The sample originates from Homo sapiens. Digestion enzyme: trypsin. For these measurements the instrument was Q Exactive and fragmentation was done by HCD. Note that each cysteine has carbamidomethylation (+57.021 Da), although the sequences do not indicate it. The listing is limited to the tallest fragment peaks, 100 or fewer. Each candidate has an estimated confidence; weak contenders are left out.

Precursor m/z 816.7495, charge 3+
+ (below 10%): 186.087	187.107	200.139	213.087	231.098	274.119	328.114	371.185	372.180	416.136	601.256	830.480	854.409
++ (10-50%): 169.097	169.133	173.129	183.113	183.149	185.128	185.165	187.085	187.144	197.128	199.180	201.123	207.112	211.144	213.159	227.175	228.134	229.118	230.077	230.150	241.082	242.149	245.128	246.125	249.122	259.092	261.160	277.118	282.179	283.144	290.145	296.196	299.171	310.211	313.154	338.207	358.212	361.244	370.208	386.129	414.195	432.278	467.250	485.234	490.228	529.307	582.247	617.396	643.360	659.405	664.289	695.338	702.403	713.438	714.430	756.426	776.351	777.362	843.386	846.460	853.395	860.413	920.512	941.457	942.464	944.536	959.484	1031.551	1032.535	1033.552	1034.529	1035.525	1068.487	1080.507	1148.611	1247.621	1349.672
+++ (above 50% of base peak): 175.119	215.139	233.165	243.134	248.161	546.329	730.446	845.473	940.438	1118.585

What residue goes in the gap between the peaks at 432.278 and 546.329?
The distance between the peaks is 114.051, which fits the residue mass of asparagine (N), 114.043.

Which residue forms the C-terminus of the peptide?
K (lysine).

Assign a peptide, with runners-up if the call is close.
LFNDSSPVVLEESWDALNAITK
Est. probability: 99%

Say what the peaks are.
845.473 = y8, 248.161 = y2, 233.165 = a2, 730.446 = y7, 546.329 = y5, 1118.585 = y10, 1031.551 = y9, 299.171 = internal ALN, 959.484 = b9, 261.160 = b2, 860.413 = b8, 296.196 = internal PVV, 659.405 = y6, 432.278 = y4, 370.208 = internal ALNA, 942.464 = b9-NH3, 361.244 = y3, 1247.621 = y11, 843.386 = b8-NH3, 230.150 = y2-H2O, 664.289 = b6, 490.228 = b4, 414.195 = internal DALN